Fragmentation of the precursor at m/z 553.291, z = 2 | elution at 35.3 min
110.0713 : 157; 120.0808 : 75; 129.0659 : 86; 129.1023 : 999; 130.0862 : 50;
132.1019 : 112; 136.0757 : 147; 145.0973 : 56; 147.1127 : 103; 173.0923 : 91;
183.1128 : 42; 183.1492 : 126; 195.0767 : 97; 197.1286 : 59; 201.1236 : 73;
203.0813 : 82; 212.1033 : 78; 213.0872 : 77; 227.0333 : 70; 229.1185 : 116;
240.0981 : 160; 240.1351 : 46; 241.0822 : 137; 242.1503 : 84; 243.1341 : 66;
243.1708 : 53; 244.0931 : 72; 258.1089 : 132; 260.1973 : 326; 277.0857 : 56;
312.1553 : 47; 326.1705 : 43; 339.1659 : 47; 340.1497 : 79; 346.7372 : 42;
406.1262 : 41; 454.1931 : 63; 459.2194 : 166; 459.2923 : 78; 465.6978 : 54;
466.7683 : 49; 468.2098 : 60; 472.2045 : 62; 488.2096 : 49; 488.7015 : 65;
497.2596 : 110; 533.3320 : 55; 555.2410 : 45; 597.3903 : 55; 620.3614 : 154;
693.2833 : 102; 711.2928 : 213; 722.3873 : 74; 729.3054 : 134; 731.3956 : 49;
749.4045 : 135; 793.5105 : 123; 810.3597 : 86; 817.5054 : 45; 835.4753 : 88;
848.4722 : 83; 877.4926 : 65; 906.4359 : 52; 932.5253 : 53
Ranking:
  QEVESSSVKL	very high, 99%
Chemical formula: C46H80N12O19
Calculated monoisotopic mass: 1104.5663 Da
Backbone bonds with an ion: 6 of 9
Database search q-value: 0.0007
Protein: Transcriptional regulator ATRX (ATRX, P46100)
Position in protein: 554-563
Assignments:
132.1019 y(1)
240.0981 b(2)-H2O
241.0822 b(2)-NH3
243.1708 y(2)-NH3
258.1089 b(2)
260.1973 y(2)
339.1659 b(3)-H2O
340.1497 b(3)-NH3
468.2098 b(4)-H2O
533.3320 y(5)
555.2410 b(5)-H2O
620.3614 y(6)
729.3054 b(7)-H2O
731.3956 y(7)-H2O
749.4045 y(7)
848.4722 y(8)

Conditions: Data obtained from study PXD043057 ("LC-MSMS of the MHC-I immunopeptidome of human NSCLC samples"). Material from Homo sapiens was analysed. Experimental condition: material: lung tumor tissue; clinical group: non-small cell lung carcinoma; extract: MHC class I immunoprecipitation (W6/32), eluted peptides. Was there a digestion step? No, the peptides were measured without protease treatment. The mass spectrometer used for acquisition was orbitrap.